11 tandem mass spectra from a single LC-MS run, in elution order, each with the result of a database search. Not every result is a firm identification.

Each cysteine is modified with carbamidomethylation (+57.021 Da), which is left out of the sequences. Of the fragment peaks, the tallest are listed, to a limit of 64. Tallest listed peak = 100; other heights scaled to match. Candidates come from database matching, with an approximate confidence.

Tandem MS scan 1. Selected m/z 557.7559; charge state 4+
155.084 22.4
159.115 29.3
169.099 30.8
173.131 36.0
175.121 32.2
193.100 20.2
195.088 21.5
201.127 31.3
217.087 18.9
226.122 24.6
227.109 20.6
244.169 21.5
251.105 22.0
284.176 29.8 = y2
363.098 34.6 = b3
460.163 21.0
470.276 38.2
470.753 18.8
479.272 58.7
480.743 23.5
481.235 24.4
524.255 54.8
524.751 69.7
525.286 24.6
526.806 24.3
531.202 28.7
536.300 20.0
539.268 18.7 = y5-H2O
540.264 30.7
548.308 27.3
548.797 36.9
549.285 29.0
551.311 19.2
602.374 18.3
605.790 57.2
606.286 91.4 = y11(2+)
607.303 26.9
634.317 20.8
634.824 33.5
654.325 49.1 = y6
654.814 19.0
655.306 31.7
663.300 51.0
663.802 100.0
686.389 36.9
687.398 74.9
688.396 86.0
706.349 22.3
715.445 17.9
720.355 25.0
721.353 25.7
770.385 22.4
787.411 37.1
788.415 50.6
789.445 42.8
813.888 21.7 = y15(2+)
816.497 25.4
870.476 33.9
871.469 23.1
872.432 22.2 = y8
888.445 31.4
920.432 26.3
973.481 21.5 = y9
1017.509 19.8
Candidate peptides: {"CSDPAASEAQTHTAFPTGDHK": "90%"}
Mods: only the fixed ones; Calculated mass: 2226.9600 Da; Precursor error: +15.5 ppm; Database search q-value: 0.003

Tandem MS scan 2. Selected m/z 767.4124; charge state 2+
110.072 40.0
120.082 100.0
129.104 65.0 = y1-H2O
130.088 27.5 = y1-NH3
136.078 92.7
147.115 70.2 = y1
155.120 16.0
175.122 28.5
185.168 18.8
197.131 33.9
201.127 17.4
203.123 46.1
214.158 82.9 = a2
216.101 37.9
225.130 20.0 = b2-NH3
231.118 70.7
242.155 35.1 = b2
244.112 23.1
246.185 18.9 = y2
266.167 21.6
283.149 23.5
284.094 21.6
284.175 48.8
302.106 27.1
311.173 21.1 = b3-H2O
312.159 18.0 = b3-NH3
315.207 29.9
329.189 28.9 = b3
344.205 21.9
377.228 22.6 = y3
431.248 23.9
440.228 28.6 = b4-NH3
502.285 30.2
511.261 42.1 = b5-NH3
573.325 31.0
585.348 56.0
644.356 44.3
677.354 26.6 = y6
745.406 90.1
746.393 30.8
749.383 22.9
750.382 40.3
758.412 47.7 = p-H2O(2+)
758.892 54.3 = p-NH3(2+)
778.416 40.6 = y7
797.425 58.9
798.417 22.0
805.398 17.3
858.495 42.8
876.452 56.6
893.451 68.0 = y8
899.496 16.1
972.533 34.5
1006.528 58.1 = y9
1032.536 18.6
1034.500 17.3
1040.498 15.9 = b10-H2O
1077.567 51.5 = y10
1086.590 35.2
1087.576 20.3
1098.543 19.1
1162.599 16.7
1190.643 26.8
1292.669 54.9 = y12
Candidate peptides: {"QLSQALDTSNVMVK": "99%"}
Mods: none; Calculated mass: 1532.7868 Da; Precursor error: +15.2 ppm; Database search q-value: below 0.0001

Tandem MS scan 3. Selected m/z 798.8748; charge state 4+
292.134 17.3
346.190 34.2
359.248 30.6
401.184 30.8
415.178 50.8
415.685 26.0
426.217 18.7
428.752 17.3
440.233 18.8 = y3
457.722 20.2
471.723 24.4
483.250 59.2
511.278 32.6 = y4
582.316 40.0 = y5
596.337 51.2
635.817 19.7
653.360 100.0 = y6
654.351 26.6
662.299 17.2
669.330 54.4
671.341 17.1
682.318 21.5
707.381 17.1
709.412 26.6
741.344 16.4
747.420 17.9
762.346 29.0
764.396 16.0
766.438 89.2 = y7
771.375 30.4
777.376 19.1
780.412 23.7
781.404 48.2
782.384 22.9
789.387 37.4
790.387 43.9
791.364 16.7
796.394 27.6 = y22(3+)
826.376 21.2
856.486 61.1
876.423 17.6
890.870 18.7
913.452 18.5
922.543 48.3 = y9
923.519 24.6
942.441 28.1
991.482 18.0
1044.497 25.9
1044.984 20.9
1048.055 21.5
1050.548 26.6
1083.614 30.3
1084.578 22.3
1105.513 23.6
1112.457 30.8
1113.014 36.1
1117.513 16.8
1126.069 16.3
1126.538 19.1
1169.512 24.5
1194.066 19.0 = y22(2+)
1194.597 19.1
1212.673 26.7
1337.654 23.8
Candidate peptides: {"(-17.03)-QM(+15.99)YQQQPEEYKDWSSGSAQGVIAAAQHR": "60%"}

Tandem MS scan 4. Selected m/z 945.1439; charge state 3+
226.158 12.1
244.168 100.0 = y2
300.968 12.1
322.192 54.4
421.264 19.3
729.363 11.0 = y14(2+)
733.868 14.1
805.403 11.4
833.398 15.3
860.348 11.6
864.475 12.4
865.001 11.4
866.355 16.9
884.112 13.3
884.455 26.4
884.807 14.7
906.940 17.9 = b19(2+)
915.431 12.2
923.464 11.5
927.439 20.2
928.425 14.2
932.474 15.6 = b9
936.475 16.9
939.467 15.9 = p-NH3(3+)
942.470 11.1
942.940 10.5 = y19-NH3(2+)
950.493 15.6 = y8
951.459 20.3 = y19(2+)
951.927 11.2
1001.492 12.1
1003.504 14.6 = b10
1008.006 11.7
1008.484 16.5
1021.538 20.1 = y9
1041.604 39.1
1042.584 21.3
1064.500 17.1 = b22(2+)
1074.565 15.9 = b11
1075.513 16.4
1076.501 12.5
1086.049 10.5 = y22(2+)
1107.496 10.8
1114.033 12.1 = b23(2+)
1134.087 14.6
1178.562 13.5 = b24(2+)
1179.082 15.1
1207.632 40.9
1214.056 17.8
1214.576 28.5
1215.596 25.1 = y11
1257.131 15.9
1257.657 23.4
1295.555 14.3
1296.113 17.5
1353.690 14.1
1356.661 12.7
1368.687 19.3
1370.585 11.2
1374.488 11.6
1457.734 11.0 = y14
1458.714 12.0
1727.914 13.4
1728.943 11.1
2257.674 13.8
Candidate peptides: {"KEGGQYGLVAACAAGGQGHAMIVEAYPK": "90%"}
Mods: only the fixed ones; Calculated mass: 2832.3687 Da; Precursor error: +14.5 ppm; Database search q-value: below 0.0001

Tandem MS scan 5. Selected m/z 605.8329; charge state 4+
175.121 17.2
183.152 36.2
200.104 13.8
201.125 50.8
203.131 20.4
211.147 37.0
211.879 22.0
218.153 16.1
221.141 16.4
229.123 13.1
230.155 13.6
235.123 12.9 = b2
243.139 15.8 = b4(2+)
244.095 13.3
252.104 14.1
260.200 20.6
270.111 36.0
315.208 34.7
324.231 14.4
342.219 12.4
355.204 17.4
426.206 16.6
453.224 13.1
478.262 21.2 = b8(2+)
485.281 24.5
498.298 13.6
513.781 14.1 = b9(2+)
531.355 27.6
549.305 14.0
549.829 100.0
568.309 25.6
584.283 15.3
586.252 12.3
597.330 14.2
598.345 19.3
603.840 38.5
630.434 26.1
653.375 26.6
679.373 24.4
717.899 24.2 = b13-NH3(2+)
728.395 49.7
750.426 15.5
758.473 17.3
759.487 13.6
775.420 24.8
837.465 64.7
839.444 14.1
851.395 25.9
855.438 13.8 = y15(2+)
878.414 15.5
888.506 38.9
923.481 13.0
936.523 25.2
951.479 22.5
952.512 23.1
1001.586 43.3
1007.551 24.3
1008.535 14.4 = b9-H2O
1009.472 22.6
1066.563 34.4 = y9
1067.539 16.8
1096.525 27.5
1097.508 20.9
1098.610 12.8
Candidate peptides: {"HPLHLLEDAVTKPELRPCPTP": "90%"}
Mods: only the fixed ones; Calculated mass: 2419.2682 Da; Precursor error: +14.2 ppm; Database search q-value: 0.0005

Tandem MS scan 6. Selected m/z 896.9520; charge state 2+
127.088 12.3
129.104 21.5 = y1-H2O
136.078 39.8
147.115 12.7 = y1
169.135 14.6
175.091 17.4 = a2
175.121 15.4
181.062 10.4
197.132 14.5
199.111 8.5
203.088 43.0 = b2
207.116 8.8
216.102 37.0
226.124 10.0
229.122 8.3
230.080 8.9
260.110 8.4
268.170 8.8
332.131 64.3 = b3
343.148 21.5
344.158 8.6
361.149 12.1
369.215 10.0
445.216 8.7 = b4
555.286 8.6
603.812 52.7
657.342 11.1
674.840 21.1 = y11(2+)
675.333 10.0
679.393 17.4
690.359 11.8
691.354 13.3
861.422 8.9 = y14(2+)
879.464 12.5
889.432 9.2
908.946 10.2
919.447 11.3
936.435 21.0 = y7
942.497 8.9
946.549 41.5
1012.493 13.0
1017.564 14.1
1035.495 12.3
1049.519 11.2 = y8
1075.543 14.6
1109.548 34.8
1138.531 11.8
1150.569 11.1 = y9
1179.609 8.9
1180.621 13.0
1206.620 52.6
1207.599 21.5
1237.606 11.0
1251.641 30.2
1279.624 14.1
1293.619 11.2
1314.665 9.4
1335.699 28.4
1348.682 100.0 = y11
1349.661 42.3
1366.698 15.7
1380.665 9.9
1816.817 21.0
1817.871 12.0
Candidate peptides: {"AMEIPTTIQCDLCLK": "99%"}
Mods: only the fixed ones; Calculated mass: 1791.8569 Da; Precursor error: +18.1 ppm; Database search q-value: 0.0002

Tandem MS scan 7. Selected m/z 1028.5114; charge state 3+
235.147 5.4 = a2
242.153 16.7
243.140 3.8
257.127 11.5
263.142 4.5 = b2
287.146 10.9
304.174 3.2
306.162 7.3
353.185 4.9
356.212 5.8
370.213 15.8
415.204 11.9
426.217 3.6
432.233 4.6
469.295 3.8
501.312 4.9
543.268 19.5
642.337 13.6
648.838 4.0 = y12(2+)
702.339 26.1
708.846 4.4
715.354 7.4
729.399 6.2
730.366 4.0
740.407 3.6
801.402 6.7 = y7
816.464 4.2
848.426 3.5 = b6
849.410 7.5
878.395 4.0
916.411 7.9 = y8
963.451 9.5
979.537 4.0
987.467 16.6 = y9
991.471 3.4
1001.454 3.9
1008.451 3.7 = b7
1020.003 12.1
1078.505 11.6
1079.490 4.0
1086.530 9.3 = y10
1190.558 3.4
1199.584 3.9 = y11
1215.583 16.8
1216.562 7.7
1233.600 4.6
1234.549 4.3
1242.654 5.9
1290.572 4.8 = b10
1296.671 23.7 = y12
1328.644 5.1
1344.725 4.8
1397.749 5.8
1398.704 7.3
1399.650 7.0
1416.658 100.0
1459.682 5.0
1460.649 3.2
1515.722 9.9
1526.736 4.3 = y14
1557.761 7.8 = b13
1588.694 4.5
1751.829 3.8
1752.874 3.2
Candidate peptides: {"YVYVWHCPQGPGLETPLVADTSGAYFR": "90%"}
Mods: only the fixed ones; Calculated mass: 3082.4647 Da; Precursor error: +15.4 ppm; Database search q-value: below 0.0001

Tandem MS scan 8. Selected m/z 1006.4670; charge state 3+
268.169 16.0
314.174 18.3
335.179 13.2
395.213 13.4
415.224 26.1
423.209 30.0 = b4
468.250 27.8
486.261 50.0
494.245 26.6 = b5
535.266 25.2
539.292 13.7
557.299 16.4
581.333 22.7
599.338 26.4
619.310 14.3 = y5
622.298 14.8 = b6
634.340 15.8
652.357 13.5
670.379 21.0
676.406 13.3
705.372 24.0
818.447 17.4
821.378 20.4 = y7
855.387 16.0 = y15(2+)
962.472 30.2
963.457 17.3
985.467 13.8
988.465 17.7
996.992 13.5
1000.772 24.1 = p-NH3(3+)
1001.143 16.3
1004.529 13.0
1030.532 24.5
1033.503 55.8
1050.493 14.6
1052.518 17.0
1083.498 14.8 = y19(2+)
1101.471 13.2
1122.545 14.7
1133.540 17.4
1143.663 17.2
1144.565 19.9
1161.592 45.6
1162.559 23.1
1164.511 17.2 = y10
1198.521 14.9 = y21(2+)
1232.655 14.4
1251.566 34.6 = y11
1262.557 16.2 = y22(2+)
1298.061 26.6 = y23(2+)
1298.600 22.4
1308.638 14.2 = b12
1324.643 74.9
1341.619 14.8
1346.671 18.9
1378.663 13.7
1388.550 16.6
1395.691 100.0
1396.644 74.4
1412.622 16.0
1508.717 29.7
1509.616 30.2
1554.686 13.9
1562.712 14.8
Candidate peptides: {"DLGHAQMVVDELFSSHSDLDSDSELDR": "90%"}
Mods: none; Calculated mass: 3016.3356 Da; Precursor error: +14.4 ppm; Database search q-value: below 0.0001

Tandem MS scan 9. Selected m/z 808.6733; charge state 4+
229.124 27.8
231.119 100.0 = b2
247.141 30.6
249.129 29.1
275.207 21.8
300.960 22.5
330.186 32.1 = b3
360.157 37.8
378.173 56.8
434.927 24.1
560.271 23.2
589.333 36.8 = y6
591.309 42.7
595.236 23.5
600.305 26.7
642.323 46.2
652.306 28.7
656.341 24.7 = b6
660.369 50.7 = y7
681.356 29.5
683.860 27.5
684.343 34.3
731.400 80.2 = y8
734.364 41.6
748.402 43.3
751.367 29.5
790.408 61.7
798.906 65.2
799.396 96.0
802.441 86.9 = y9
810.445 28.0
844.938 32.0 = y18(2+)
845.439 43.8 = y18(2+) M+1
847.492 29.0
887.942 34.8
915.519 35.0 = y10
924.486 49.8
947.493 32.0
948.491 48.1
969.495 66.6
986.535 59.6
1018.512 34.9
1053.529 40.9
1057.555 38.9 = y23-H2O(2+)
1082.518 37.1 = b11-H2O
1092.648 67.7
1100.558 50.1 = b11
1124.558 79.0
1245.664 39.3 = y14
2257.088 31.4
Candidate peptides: {"MVVPTQSAQGTVIGSSPQMSGMAALAAAAAATQK": "90%"}
Mods: none; Calculated mass: 3230.6098 Da; Precursor error: +16.8 ppm; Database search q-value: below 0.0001

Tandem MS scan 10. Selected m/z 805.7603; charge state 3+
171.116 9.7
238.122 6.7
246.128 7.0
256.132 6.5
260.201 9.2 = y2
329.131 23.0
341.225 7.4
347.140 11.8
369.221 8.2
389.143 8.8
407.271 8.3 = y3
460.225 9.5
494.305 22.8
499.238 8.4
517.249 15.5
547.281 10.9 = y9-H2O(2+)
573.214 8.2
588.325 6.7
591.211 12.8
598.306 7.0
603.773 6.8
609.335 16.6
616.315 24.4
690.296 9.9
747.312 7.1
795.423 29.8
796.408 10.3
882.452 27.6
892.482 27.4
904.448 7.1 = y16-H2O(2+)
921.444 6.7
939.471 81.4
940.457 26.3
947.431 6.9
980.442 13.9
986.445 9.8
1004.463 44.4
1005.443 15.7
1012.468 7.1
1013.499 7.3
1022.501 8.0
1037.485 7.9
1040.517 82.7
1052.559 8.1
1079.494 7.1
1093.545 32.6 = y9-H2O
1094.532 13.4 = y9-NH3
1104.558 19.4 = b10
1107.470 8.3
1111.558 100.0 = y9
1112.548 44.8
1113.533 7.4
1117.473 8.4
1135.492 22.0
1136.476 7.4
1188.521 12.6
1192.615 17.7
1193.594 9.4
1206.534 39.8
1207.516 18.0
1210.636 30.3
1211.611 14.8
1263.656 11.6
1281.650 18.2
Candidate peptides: {"LLSYLDVEGNSINMVQMTFLK": "60%"}
Another precursor seems to contribute: VSCLGVTDDGMAVATGSWDSFLK [z=3] - 347.14 b3; 460.23 b4; 616.32 b6; 1281.65 y12

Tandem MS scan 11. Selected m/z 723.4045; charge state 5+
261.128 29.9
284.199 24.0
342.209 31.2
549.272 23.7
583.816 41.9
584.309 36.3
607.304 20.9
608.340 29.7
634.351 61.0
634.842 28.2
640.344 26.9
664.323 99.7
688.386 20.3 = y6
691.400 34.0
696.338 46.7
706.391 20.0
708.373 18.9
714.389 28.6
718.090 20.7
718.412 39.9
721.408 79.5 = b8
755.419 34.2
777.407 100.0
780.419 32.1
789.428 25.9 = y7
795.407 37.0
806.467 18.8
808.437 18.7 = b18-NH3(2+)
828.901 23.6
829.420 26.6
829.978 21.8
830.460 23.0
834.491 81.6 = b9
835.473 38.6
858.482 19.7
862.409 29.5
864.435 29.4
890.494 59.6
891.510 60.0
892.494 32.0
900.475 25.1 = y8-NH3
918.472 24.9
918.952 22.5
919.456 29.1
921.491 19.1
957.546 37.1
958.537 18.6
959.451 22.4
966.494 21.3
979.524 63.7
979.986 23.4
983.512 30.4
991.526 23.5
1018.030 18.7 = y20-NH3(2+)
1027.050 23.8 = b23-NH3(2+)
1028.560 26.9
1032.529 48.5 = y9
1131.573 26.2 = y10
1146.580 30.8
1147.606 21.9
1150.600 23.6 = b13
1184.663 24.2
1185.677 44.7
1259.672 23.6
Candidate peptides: {"HVTVIGGGLMGAGIAQVAAATGHTVVLVDQTEDILAK": "60%"}

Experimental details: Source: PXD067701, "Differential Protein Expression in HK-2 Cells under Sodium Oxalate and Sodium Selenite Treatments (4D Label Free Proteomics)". The sample was prepared from Homo sapiens. The sample: strain: HK-2; material: cells; treatment: sodium oxalate. The proteins were cleaved with trypsin. Setup: Q Exactive, HCD.